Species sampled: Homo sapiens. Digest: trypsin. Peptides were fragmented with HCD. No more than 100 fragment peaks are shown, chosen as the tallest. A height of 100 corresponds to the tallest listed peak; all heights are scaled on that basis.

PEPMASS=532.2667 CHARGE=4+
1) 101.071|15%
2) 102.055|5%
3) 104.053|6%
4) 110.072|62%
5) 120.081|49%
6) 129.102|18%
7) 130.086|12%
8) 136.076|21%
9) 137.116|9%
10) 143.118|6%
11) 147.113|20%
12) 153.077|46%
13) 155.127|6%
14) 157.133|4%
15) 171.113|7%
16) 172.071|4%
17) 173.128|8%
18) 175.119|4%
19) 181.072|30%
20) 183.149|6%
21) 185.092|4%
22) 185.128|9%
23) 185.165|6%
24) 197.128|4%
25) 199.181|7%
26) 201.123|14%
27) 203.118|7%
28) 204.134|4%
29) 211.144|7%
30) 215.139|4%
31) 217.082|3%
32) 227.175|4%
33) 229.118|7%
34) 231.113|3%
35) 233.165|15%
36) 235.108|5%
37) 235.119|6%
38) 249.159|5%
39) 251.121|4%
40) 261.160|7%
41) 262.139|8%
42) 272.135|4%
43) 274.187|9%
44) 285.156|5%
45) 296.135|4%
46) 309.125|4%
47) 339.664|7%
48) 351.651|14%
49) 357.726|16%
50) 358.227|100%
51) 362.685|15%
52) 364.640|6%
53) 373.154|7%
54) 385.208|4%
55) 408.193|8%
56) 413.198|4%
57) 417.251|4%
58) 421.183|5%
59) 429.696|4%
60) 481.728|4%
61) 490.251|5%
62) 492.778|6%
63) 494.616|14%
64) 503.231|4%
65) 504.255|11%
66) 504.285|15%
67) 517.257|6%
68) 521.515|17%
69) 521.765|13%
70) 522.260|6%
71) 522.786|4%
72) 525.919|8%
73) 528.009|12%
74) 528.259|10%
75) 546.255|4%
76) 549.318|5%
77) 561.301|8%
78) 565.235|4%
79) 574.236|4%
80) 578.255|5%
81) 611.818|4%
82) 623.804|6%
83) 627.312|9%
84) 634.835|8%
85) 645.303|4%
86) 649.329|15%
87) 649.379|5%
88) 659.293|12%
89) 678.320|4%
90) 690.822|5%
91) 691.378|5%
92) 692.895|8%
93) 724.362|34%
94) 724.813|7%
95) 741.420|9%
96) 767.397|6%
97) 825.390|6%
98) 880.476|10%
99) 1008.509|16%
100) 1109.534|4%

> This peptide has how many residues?
Its length is 18 residues.

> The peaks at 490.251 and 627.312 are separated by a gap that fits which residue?
That is a gap of 137.061, so it matches histidine (H) (residue mass 137.059).

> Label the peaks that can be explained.
y1 +K	147.113
y2 +D	262.139
y4 +EV	490.251
y5 +H	627.312
y6 +P	724.362
y6++	362.685
y9 +GNL	1008.509
y10++ +I	561.301
y11++ +F	634.835
y12++ +L	691.378
y17+++	649.329
b1 +[Carbamyl]-H	181.072
b5++	309.125
b6++ +Q	373.154
b7++ +L	429.696
b8++ +F	503.231
b11++ +IGN	645.303
y1-H2O	129.102
y1-NH3	130.086
b6-NH3++	364.640
b7-NH3++	421.183
a1	153.077
prec-NH3++++	528.009
int. IGN	285.156
int. PDSHQ	565.235
int. PHEVD	578.255
int. PDSHQL	678.320
imm Q	101.071
imm E	102.055
imm H	110.072
imm F	120.081
prec-NH3++++ isotope	528.259

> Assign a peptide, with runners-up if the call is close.
[Carbamyl]-HPDSHQLFIGNLPHEVDK
Posterior probability: 99%

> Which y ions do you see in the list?
y1, y2, y4, y5, y6, y9, y10, y11, y12 and y17.

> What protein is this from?
Ras GTPase-activating protein-binding protein 1 (G3BP1, Q13283), residues 336 to 353.

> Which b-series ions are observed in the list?
b1, b5, b6, b7, b8 and b11.